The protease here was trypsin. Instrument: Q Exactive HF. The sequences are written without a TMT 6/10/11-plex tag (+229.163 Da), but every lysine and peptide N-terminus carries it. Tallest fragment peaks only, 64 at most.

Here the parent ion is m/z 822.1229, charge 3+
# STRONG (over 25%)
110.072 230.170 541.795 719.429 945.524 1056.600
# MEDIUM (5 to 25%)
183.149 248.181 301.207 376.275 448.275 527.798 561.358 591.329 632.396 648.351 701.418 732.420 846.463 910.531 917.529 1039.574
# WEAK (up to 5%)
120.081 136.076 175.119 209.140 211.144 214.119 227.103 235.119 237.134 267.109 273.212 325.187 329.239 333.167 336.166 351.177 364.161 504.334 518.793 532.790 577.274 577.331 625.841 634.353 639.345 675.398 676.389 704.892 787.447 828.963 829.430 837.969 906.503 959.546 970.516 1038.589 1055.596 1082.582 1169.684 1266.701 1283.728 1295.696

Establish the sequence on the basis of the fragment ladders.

A precursor at m/z 822.1229 with charge 3+ means a neutral mass of 2463.347 Da.

Stepping through the y ions from the C-terminus, beginning from water plus a proton (19.018):
y2 504.334: +485.316 = possibly K(+229.16) + Q (order not shown)
y4 675.398: +171.064 = possibly G + N (order not shown)
y5 732.420: +57.022 = G
y6 846.463: +114.043 = N
y7 959.546: +113.083 = L/I
y8 1056.600: +97.054 = P
y9 1169.684: +113.084 = L/I
y10 1283.728: +114.044 = N
Interval from the last y ion to the full peptide (MH+): 1180.63 = a stretch of undetermined residues

Here is the b series, read from the N-terminus and starting from a proton (1.007):
b1 301.207: +300.200 = A with the terminal +229.16
b2 448.275: +147.068 = F
b3 561.358: +113.083 = L/I
b4 632.396: +71.038 = A
b5 719.429: +87.033 = S
b7 945.524: +226.095 = possibly E + P (order not shown)
b8 1082.582: +137.058 = H
b10 1295.696: +213.114 = possibly G + R, or N + V (order not shown)

Given the precursor mass, the b ion at 1082.582 and the y ion at 1283.728 break bonds that are 99.05 apart: V

Partial sequence: AFLAS[226.095]HVNLPLNG[171.064][485.316]. Read L as L or I.

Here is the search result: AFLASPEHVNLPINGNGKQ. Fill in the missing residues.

- PE: calculated 226.095, observed 226.095
- NG: calculated 171.064, observed 171.064
- K(+229.16)Q: calculated 485.316, observed 485.316
Calculated mass 2463.364 Da; observed 2463.347 Da.

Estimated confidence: 99%
Peak annotations: 110.072 is imm(H), 120.081 is imm(F), 183.149 is internal LP-28, 209.140 is internal HV-28, 211.144 is internal LP, 214.119 is internal VN, 227.103 is internal PE, 230.170 is tag ion, 237.134 is internal HV, 267.109 is internal EH, 273.212 is a1, 301.207 is b1, 325.187 is internal NLP, 351.177 is internal HVN, 364.161 is internal PEH, 448.275 is b2, 504.334 is y2, 532.790 is b8-18^2+, 541.795 is b8^2+, 561.358 is b3, 577.274 is internal PEHVN, 591.329 is b9^2+, 632.396 is b4, 639.345 is b10-18^2+, 648.351 is b10^2+, 675.398 is y4, 701.418 is b5-18, 704.892 is b11^2+, 719.429 is b5, 732.420 is y5, 829.430 is y6-17, 846.463 is y6, 917.529 is a7, 945.524 is b7, 959.546 is y7, 1039.574 is y8-17, 1056.600 is y8, 1082.582 is b8, 1169.684 is y9, 1266.701 is y10-17, 1283.728 is y10, 1295.696 is b10